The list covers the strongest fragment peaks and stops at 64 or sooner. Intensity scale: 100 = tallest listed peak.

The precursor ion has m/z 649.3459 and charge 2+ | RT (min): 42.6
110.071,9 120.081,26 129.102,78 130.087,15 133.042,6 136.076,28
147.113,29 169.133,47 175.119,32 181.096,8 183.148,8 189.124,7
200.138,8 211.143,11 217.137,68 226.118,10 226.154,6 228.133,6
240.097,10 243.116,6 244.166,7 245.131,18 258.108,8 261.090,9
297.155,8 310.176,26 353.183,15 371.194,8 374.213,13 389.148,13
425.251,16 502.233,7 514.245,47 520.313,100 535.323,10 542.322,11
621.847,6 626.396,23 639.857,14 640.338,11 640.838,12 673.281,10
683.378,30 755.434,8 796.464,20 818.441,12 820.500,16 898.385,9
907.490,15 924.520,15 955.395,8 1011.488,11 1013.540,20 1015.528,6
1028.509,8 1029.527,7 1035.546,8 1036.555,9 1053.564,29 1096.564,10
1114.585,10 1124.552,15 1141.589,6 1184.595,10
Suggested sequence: IMEQLYPLYK
Conf.: 99%
Molecular formula: C62H96N12O16S | Calculated monoisotopic mass: 1296.6788 Da | Error: -1.2 ppm | Order taken from the database: P7-L8
Peak labels: y(1) at 147.11, y(2) at 310.18, y(4) at 520.31, y(5) at 683.38, y(6) at 796.46, y(7) at 924.52, y(8) at 1053.56, y(9) at 1184.60, b(2) at 245.13, b(4) at 502.23, y(1)-H2O at 129.10, y(1)-NH3 at 130.09, y(7)-NH3 at 907.49, y(8)-H2O at 1035.55, a(2) at 217.14, precursor-H2O 2+ at 640.34, precursor-NH3 2+ at 640.84, internal-PL-CO at 183.15, internal-PL at 211.14, internal-EQ-H2O at 240.10, internal-EQ at 258.11, internal-ME at 261.09, internal-EQL-H2O at 353.18, internal-EQL at 371.19, internal-MEQ at 389.15, imm(Y) at 136.08, y(8)-H2O M+1 at 1036.56

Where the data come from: The sample: run type: standard. Tandem mass spectra were obtained by HCD. Origin: chemical peptide synthesis.